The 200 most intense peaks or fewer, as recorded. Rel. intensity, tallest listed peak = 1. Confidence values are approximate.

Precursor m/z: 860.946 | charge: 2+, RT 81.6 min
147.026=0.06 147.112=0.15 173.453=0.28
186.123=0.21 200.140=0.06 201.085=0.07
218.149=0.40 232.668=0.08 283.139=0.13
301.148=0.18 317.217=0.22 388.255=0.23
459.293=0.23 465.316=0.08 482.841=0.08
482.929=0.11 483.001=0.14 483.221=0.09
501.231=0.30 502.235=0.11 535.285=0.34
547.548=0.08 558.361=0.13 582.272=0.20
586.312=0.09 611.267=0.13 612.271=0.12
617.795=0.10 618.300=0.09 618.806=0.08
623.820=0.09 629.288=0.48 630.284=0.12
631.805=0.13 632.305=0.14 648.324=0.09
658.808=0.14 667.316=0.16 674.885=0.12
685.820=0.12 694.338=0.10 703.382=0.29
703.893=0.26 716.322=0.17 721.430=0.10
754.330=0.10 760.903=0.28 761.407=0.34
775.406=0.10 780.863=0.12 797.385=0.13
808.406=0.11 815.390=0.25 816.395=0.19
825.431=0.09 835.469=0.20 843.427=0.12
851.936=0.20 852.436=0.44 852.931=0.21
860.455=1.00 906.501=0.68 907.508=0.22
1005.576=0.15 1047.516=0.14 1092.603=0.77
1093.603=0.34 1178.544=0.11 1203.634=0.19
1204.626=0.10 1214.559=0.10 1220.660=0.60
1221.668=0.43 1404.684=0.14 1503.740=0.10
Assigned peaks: 147.112 is y(1) | 218.149 is y(2) | 317.217 is y(3) | 388.255 is y(4) | 459.293 is y(5) | 558.361 is y(6) | 721.430 is y(7) | 835.469 is y(8) | 906.501 is y(9) | 1005.576 is y(10) | 1092.603 is y(11) | 1220.660 is y(12) | 674.885 is y(13)²⁺ | 703.382 is y(14)²⁺ | 760.903 is y(15)²⁺ | 825.431 is y(16)²⁺ | 201.085 is b(2) | 501.231 is b(5) | 629.288 is b(6) | 716.322 is b(7) | 815.390 is b(8) | 582.272 is b(11)²⁺ | 631.805 is b(12)²⁺ | 667.316 is b(13)²⁺ | 1404.684 is b(14) | 1503.740 is b(15) | 200.140 is y(2)-H2O | 1203.634 is y(12)-NH3 | 483.221 is b(5)-H2O | 611.267 is b(6)-H2O | 797.385 is b(8)-H2O | 658.808 is b(13)-NH3²⁺ | 694.338 is b(14)-NH3²⁺ | 851.936 is precursor-H2O²⁺ | 852.436 is precursor-NH3²⁺ | 186.123 is GK internal | 502.235 is b(5) M+1 | 632.305 is b(12)²⁺ M+1 | 761.407 is y(15)²⁺ M+1 | 816.395 is b(8) M+1 | 852.931 is precursor-NH3²⁺ M+1 | 907.508 is y(9) M+1 | 1093.603 is y(11) M+1 | 1221.668 is y(12) M+1
Putative IDs:
#1 AEDGKQSVANYVAAVAK, probability 0.99
Modified residues: none | Calculated monoisotopic mass: 1719.8792 Da | Matched intensity: 69% | Bond coverage: 16 of 16 | Protein: Elongation factor Ts (tsf, C0D9G5) | Location: 258-274 | Protein's organism: [Clostridium] asparagiforme | Neutral mass: 1719.877 Da | Order not fixed by the main ion series: none

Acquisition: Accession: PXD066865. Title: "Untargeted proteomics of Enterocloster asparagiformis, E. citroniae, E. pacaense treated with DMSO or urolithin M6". Sample conditions: material: cell lysate; treatment: vehicle (DMSO); time: 4 h. For digestion, trypsin was used. Source instrument: Orbitrap Fusion.